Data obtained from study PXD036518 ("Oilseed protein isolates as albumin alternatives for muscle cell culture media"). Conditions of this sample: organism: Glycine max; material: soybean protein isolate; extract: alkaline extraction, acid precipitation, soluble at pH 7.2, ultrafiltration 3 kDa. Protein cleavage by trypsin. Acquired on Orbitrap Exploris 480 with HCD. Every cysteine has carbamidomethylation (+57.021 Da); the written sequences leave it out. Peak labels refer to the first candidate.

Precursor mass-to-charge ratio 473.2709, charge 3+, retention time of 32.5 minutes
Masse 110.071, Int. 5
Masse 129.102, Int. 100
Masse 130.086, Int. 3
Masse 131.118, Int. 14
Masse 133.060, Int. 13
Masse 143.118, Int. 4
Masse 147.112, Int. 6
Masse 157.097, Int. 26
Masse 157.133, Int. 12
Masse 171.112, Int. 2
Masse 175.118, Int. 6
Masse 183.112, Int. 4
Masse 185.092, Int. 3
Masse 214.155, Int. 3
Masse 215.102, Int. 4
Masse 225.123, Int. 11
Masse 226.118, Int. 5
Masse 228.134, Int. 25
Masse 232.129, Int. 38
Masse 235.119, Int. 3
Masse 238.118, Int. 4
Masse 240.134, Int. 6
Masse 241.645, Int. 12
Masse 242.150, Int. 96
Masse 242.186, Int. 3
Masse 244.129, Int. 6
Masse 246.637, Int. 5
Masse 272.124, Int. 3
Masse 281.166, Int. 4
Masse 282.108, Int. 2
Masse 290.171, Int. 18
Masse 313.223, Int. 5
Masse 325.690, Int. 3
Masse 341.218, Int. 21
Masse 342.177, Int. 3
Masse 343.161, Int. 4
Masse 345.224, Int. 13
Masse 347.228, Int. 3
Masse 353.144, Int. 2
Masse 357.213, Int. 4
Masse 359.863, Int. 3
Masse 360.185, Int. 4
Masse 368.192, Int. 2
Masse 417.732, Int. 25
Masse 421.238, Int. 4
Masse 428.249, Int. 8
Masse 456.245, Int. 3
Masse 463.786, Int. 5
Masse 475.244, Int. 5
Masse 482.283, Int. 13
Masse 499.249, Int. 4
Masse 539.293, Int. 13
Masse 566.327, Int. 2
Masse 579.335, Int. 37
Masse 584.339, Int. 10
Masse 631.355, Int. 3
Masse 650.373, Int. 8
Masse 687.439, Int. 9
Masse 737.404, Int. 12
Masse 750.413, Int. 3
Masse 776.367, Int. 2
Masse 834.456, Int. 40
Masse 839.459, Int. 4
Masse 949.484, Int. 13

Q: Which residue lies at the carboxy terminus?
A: Arginine [R].

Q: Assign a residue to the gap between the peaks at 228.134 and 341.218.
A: A residue mass of 113.084, that of leucine or isoleucine (L/I), matches the observed gap of 113.084.

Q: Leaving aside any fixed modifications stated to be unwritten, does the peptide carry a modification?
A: Modifications to report: none.

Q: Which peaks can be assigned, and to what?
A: imm. H 110.071, a2+ 129.102, int. VA-CO 143.118, b2+ 157.097, int. VA 171.112, y1+ 175.118, int. PS 185.092, b3+ 228.134, int. PH 235.119, y4++ 241.645, int. IK 242.186, int. KD 244.129, y5++ 290.171, a4+ 313.223, y6++ 325.690, b4+ 341.218, y3+ 345.224, int. IKD 357.213, y8++ 417.732, y12+++ 421.238, int. AIKD 428.249, y9++ 475.244, y4+ 482.283, y10++ 539.293, b6-H2O+ 566.327, y5+ 579.335, b6+ 584.339, y12++ 631.355, y6+ 650.373, y7+ 737.404, b8-H2O+ 750.413, y8+ 834.456, b9+ 839.459, y9+ 949.484

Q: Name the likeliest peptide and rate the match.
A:
1. GVAIKDPSAPHGLR (90%)